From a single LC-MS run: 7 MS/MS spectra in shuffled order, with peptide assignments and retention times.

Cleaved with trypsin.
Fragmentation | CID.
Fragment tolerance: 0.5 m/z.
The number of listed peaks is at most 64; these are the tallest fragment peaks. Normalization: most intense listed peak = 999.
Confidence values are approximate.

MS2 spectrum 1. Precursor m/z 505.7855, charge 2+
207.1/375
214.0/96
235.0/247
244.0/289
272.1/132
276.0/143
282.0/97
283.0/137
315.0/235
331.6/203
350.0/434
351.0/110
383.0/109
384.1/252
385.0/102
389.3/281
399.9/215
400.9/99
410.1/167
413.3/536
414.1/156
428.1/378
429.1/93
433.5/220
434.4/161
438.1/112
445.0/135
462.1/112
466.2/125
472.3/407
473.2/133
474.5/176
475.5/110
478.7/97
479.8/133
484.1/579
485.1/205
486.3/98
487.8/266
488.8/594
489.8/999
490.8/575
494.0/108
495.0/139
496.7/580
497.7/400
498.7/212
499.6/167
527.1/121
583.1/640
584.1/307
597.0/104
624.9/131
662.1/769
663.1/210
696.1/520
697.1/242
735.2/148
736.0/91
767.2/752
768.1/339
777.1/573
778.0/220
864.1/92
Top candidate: SGVALVAHEK [99%]
What each peak is:
b3	244.0
y2	276.0
b4	315.0
y7++	384.1
b5-H2O	410.1
y3	413.3
y3 isotope	414.1
b5	428.1
b5 isotope	429.1
y9++	462.1
y4	484.1
y4 isotope	485.1
parent-H2O++	496.7
b6	527.1
y5	583.1
y5 isotope	584.1
y6	696.1
y6 isotope	697.1
b8	735.2
b8 isotope	736.0
y7	767.2
y7 isotope	768.1
b9	864.1
tR = 20.5 min

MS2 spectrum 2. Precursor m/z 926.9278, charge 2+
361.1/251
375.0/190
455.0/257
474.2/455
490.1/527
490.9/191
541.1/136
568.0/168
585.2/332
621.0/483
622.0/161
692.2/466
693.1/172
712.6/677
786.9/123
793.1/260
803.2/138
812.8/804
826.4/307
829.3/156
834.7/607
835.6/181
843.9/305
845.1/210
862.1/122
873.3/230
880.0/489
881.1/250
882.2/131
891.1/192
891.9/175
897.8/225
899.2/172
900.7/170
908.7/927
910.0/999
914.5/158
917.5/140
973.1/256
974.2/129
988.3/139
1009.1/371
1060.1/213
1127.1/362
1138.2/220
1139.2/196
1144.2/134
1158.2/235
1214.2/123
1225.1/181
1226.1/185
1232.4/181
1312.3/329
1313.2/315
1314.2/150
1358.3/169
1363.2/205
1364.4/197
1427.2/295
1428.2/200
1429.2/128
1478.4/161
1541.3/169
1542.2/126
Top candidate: ALQLDSSEESTAMDVEK [99%]
What each peak is:
y3	375.0
y4	490.1
y4 isotope	490.9
b5	541.1
y5	621.0
y5 isotope	622.0
y6	692.2
y6 isotope	693.1
y7	793.1
y15++	834.7
y8-H2O	862.1
y8	880.0
y8 isotope	881.1
y16++	891.1
parent-H2O++	917.5
b9	973.1
b9 isotope	974.2
y9	1009.1
b10	1060.1
y10	1138.2
y10 isotope	1139.2
b11-NH3	1144.2
b12-H2O	1214.2
y11	1225.1
b12	1232.4
y12	1312.3
y12 isotope	1313.2
b13	1363.2
b13 isotope	1364.4
y13	1427.2
y13 isotope	1428.2
b14	1478.4
tR = 47.0 min

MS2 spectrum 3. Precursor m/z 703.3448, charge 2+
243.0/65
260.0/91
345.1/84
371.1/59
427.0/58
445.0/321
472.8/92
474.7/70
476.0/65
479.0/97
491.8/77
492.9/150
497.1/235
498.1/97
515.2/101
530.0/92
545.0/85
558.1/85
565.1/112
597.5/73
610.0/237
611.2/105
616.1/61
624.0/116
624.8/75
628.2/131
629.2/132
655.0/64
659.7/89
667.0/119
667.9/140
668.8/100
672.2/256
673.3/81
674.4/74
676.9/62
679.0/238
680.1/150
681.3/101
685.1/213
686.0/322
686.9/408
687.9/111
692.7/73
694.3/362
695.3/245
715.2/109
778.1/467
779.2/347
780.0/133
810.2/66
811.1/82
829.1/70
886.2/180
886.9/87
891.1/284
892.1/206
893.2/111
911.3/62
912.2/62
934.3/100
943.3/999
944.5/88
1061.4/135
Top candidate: GTGEGLIVNSDSEK [99%]
What each peak is:
b4	345.1
b6-H2O	497.1
b6-H2O isotope	498.1
b6	515.2
y5	565.1
b7	628.2
y6	679.0
parent-H2O++	694.3
y7	778.1
y8	891.1
y8 isotope	892.1
b10-NH3	911.3
y10	1061.4
tR = 31.4 min

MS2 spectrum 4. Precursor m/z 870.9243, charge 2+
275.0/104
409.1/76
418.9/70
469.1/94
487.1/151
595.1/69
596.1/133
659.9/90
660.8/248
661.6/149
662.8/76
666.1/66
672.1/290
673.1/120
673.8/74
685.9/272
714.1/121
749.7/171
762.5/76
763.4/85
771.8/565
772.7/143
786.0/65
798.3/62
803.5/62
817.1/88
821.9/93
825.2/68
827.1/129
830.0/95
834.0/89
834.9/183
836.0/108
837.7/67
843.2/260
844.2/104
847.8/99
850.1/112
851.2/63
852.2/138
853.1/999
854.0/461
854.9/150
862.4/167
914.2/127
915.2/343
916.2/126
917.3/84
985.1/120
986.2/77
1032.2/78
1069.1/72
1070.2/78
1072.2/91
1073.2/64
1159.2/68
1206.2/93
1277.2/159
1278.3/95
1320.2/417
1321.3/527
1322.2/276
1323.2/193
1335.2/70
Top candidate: VVDGPNSSAAGNPDEIAK [99%]
What each peak is:
y6	672.1
y6 isotope	673.1
y14++	685.9
y15++	714.1
y16++	771.8
y7	786.0
y8-H2O	825.2
b9	827.1
y8	843.2
y8 isotope	844.2
y9	914.2
y10	985.1
y10 isotope	986.2
b12	1069.1
y11	1072.2
y11 isotope	1073.2
y12	1159.2
tR = 30.4 min

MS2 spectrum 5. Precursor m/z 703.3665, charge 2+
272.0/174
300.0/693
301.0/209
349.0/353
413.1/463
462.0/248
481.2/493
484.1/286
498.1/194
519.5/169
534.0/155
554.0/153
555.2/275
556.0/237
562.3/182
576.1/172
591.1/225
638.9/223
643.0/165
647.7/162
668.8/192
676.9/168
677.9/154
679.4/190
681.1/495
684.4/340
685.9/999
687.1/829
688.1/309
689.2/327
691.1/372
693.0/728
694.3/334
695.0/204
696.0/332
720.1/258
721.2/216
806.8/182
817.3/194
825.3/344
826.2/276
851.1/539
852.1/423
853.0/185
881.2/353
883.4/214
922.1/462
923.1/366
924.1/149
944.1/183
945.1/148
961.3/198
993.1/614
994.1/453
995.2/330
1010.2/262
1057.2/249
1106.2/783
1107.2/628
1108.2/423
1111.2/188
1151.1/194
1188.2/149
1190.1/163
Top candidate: IWLAAMEELMAK [99%]
What each peak is:
a2	272.0
b2	300.0
y3	349.0
b3	413.1
y4	462.0
b4	484.1
b5	555.2
y5	591.1
b6	685.9
parent-H2O++	694.3
y6	720.1
y7	851.1
y8	922.1
b8	944.1
y9	993.1
y9 isotope	994.1
b9	1057.2
y10	1106.2
y10 isotope	1107.2
b10	1188.2
tR = 81.4 min

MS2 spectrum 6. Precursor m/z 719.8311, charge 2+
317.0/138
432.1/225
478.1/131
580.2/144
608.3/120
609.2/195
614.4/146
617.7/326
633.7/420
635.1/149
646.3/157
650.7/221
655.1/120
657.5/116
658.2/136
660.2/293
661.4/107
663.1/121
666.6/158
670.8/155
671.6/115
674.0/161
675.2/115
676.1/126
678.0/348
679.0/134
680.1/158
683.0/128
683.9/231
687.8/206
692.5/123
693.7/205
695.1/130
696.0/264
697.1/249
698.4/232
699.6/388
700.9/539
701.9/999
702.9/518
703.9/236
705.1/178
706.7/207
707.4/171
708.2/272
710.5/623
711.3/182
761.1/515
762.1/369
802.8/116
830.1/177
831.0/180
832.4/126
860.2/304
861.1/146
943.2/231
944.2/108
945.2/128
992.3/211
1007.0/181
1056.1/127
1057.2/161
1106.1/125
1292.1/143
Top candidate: GM[Oxidation]QDMVSEIDAVK [85%] / GMQDM[Oxidation]VSEIDAVK [15%]
What each peak is, taking the likeliest candidate:
y3	317.0
y4	432.1
y11++	617.7
y6	674.0
b6	678.0
b6 isotope	679.0
parent-H2O++	710.5
y7	761.1
y8	860.2
y8 isotope	861.1
tR = 46.8 min

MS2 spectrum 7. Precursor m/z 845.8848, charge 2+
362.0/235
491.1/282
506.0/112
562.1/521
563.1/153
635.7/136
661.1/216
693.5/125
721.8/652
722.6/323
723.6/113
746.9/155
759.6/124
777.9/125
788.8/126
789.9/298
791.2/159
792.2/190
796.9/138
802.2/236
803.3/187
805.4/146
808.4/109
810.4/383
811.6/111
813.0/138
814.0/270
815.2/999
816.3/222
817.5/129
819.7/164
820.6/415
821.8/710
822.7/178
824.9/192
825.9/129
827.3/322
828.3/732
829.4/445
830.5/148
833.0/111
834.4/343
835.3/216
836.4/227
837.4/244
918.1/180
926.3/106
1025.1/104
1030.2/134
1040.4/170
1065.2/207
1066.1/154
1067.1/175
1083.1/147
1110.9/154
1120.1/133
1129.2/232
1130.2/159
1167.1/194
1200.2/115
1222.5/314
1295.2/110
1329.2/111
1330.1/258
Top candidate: TFM[Oxidation]ETFQEVAESQK [99%]
What each peak is:
y3	362.0
y4	491.1
y5	562.1
y5 isotope	563.1
y6	661.1
y12++	721.8
b8	1030.2
y9	1065.2
y9 isotope	1066.1
b9	1129.2
b9 isotope	1130.2
b10	1200.2
tR = 51.9 min